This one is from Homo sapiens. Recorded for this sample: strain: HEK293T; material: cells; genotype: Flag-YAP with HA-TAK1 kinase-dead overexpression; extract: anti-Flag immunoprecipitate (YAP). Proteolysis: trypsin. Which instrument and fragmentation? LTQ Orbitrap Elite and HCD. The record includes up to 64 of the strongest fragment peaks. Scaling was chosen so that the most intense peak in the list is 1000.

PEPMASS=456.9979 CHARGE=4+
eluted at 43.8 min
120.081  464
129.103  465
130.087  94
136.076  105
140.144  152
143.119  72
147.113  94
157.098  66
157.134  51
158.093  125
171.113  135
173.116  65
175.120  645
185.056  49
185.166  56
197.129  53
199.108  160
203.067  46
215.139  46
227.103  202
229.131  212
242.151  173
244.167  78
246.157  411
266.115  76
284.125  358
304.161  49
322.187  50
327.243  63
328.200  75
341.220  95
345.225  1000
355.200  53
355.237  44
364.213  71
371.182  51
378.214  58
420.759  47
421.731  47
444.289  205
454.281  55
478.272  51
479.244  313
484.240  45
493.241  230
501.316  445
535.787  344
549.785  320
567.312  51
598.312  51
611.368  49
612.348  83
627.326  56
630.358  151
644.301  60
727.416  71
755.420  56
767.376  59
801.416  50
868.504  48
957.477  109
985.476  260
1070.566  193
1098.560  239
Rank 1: DDKERPPFIPEGVVAR
Match confidence: secure
Chemical formula: C81H129N23O25 | Theoretical neutral mass: 1823.9530 Da | Share of listed intensity explained: 74% | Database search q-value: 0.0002 | Source protein: GTP-binding protein 4 (GTPBP4, Q9BZE4)
Fragment matches:
| m/z | ion |
|---|---|
| 120.081 | imm. F |
| 129.103 | internal-GV-CO |
| 143.119 | internal-VA-CO |
| 157.098 | internal-GV |
| 158.093 | y1-NH3+ |
| 171.113 | internal-VA |
| 173.116 | y3++ |
| 175.120 | y1+ |
| 199.108 | internal-PE-CO |
| 203.067 | a2+ |
| 227.103 | internal-PE |
| 229.131 | y2-NH3+ |
| 246.157 | y2+ |
| 266.115 | internal-PEG-H2O |
| 284.125 | internal-PEG |
| 328.200 | y3-NH3+ |
| 345.225 | y3+ |
| 355.200 | y7-H2O++ |
| 364.213 | y7++ |
| 371.182 | b6++ |
| 444.289 | y4+ |
| 484.240 | b8-H2O++ |
| 493.241 | b8++ |
| 501.316 | y5+ |
| 549.785 | b9++ |
| 598.312 | b10++ |
| 612.348 | y6-H2O+ |
| 630.358 | y6+ |
| 644.301 | b5+ |
| 727.416 | y7+ |
| 957.477 | a8+ |
| 985.476 | b8+ |
| 1070.566 | a9+ |
| 1098.560 | b9+ |